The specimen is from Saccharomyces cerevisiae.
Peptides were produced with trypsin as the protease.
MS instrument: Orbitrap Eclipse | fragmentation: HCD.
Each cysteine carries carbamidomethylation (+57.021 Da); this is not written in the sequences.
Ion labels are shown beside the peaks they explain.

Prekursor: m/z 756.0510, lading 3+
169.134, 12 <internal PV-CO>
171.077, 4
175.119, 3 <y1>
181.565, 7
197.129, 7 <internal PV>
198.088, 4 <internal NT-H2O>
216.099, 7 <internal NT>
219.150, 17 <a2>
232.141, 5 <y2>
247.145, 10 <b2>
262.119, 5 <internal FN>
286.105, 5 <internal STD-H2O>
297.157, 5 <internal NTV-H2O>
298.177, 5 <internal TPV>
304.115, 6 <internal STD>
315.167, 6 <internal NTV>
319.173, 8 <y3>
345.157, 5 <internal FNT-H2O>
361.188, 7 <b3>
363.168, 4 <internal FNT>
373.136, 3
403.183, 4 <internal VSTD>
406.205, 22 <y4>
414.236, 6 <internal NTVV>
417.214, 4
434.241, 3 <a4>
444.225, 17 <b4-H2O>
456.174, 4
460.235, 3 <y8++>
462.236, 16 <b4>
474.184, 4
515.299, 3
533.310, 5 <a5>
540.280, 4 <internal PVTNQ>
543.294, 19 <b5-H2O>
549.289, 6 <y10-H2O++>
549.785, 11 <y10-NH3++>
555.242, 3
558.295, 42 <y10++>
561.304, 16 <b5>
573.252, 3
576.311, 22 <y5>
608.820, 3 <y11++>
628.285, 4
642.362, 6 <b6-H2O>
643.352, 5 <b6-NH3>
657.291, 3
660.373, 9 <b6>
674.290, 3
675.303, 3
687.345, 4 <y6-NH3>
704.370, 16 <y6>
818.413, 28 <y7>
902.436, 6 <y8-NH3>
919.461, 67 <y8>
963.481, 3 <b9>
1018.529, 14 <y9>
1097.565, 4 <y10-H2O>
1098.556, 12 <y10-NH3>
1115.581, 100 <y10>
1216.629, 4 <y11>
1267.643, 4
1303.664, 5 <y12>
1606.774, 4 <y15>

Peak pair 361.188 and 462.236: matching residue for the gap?
Observed 101.048, residue mass 101.048, matched to threonine (T).

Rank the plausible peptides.
VFNTVVSTDSTPVTNQK(ac)SSGR 99%

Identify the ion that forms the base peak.
The peak at m/z 1115.581 comes from y10, that is, the last 10 residues (PVTNQKSSGR), charge 1+.